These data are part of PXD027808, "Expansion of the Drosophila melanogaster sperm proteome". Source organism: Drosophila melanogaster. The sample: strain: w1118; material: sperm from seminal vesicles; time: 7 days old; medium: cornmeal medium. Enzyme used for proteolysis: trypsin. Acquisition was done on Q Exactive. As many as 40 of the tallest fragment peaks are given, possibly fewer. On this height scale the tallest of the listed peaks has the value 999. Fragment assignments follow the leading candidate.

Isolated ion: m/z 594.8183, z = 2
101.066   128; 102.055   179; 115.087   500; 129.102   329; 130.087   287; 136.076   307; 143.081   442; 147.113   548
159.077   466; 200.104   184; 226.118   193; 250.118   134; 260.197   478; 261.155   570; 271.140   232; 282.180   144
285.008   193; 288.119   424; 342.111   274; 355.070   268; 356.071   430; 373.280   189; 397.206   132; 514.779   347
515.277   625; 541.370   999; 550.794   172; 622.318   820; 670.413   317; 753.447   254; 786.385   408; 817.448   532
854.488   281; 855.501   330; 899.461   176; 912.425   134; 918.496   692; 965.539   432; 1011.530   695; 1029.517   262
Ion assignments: 147.113 y1, 260.197 y2, 373.280 y3, 541.370 y5, 670.413 y6, 817.448 y7, 918.496 y8, 143.081 b2, 271.140 b3, 129.102 y1-H2O, 130.087 y1-NH3, 753.447 y7-CH4SO, 514.779 y9-H2O 2+, 115.087 a2, 200.104 internal AQ, 282.180 internal PAL, 102.055 immonium E
Assignment: AAQTM(+15.99)EPALLK (confident, 99%)
Precursor mass error: +0.0 ppm
Bonds covered: 8 of 10
Protein match: Glutamate dehydrogenase (bb8, Q9VCN3)
Residues: 54-64
Measured neutral mass: 1187.622 Da
Order taken from the database: P7-A8